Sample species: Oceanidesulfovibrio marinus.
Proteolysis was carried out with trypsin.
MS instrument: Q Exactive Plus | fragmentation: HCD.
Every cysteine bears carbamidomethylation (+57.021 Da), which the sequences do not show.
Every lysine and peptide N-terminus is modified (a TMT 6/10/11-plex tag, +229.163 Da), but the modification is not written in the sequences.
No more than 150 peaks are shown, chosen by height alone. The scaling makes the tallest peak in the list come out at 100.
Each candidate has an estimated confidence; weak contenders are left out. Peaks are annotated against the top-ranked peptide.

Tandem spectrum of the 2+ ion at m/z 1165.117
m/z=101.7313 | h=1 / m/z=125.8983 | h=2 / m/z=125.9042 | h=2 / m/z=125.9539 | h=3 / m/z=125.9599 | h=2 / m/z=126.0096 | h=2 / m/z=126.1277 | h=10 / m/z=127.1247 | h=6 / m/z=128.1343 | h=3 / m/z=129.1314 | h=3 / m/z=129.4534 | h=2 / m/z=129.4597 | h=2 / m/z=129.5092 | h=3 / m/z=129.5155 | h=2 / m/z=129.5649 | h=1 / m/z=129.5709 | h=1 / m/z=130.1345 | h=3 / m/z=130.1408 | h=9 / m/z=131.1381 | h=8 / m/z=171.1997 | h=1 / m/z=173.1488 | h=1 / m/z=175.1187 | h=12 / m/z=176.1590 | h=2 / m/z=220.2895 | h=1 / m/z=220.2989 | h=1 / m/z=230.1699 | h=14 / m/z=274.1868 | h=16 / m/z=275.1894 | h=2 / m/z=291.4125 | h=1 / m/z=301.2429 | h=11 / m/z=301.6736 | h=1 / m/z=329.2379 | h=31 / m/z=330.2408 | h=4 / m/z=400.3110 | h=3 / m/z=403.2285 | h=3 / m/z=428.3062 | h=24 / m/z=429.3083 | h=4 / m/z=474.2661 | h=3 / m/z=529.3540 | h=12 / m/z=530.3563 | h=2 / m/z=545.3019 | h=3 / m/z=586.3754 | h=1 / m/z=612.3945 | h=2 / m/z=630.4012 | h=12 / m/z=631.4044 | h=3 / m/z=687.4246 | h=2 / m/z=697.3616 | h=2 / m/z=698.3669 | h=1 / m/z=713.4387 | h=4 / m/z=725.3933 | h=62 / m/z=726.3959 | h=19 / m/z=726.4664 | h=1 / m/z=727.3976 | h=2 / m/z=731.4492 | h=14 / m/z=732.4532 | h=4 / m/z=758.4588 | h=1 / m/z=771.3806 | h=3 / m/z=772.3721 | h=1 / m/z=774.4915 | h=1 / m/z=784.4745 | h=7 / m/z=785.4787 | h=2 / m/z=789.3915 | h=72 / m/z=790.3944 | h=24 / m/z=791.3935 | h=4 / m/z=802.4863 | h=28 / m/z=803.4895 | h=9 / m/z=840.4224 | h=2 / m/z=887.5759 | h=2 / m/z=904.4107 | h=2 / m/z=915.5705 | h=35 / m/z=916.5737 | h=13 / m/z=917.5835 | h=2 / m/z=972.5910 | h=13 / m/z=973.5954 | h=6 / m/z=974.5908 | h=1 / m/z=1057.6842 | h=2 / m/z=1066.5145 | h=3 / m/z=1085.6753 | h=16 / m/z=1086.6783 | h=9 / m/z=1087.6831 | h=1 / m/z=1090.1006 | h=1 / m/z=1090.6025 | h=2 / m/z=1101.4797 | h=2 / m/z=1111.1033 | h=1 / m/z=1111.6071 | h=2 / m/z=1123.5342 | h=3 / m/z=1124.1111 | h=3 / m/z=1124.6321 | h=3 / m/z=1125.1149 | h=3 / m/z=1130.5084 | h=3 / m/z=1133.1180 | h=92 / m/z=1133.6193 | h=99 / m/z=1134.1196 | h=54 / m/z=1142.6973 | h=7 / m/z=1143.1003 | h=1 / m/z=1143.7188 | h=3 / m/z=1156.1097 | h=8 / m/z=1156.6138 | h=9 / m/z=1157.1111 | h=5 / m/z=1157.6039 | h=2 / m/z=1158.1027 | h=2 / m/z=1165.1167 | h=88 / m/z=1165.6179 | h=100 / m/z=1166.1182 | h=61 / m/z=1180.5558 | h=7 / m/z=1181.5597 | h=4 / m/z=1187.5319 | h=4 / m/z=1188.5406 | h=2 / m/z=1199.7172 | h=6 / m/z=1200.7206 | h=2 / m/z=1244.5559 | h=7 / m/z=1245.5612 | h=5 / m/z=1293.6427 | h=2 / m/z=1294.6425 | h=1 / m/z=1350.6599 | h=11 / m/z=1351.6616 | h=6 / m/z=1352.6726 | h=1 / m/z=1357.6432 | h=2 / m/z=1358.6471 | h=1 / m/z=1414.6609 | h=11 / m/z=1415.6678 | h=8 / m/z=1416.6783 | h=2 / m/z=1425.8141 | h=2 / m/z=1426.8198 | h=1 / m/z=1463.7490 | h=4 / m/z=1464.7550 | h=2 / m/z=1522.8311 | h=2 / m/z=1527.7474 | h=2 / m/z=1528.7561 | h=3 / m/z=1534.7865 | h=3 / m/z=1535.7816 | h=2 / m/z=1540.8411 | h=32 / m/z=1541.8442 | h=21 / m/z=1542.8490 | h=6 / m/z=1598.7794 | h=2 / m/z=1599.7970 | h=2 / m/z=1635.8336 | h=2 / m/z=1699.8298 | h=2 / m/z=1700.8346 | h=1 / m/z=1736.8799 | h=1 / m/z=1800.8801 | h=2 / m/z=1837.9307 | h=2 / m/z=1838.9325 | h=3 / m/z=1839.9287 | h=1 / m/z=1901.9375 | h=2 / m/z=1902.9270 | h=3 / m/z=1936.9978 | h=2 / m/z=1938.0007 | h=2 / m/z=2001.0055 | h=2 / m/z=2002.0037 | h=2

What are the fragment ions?
tag reporter: 126.1277
tag reporter: 127.1247
tag reporter: 128.1343
tag reporter: 129.1314
tag reporter: 130.1345
tag reporter: 130.1408
tag reporter: 131.1381
y_1: 175.1187
cleaved tag: 230.1699
y_2: 274.1868
y_2 iso1: 275.1894
a_1: 301.2429
b_1: 329.2379
b_1 iso1: 330.2408
a_2: 400.3110
y_3: 403.2285
b_2: 428.3062
b_2 iso1: 429.3083
y_4: 474.2661
b_3: 529.3540
b_3 iso1: 530.3563
y_5: 545.3019
b_4-18: 612.3945
b_4: 630.4012
b_4 iso1: 631.4044
b_5-18: 713.4387
y_7-64: 725.3933
y_7-64 iso1: 726.3959
y_7-64 iso2: 727.3976
b_5: 731.4492
b_5 iso1: 732.4532
y_7-18: 771.3806
y_7-17: 772.3721
a_6: 774.4915
b_6-18: 784.4745
b_6-18 iso1: 785.4787
y_7: 789.3915
y_7 iso1: 790.3944
y_7 iso2: 791.3935
b_6: 802.4863
b_6 iso1: 803.4895
y_8-64: 840.4224
a_7: 887.5759
y_8: 904.4107
b_7: 915.5705
b_7 iso1: 916.5737
b_7 iso2: 917.5835
b_8: 972.5910
b_8 iso1: 973.5954
b_8 iso2: 974.5908
a_9: 1057.6842
y_10-64: 1066.5145
b_9: 1085.6753
b_9 iso1: 1086.6783
b_9 iso2: 1087.6831
y_11-64: 1123.5342
y_10: 1130.5084
p-64^2+: 1133.1180
p-64^2+ iso1: 1133.6193
p-64^2+ iso2: 1134.1196
b_10: 1142.6973
p-18^2+: 1156.1097
p-18^2+ iso1: 1156.6138
p-18^2+ iso2: 1157.1111
p-18^2+ iso3: 1157.6039
p^2+: 1165.1167
p^2+ iso1: 1165.6179
p^2+ iso2: 1166.1182
y_12-64: 1180.5558
y_12-64 iso1: 1181.5597
y_11: 1187.5319
y_11 iso1: 1188.5406
b_11: 1199.7172
b_11 iso1: 1200.7206
y_12: 1244.5559
y_12 iso1: 1245.5612
y_13-64: 1293.6427
y_13-64 iso1: 1294.6425
y_14-64: 1350.6599
y_14-64 iso1: 1351.6616
y_14-64 iso2: 1352.6726
y_13: 1357.6432
y_13 iso1: 1358.6471
y_14: 1414.6609
y_14 iso1: 1415.6678
y_14 iso2: 1416.6783
b_13: 1425.8141
b_13 iso1: 1426.8198
y_15-64: 1463.7490
y_15-64 iso1: 1464.7550
b_14-18: 1522.8311
y_15: 1527.7474
y_15 iso1: 1528.7561
y_16-64: 1534.7865
y_16-64 iso1: 1535.7816
b_14: 1540.8411
b_14 iso1: 1541.8442
b_14 iso2: 1542.8490
y_16: 1598.7794
y_17-64: 1635.8336
y_17: 1699.8298
y_17 iso1: 1700.8346
y_18-64: 1736.8799
y_18: 1800.8801
y_19-64: 1837.9307
y_19-64 iso1: 1838.9325
y_19-64 iso2: 1839.9287
y_19: 1901.9375
y_19 iso1: 1902.9270
y_20-64: 1936.9978
y_20-64 iso1: 1938.0007
y_20: 2001.0055
y_20 iso1: 2002.0037

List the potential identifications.
VVTTTAIGLGGPEDPM[Oxidation]AAEVR 0.99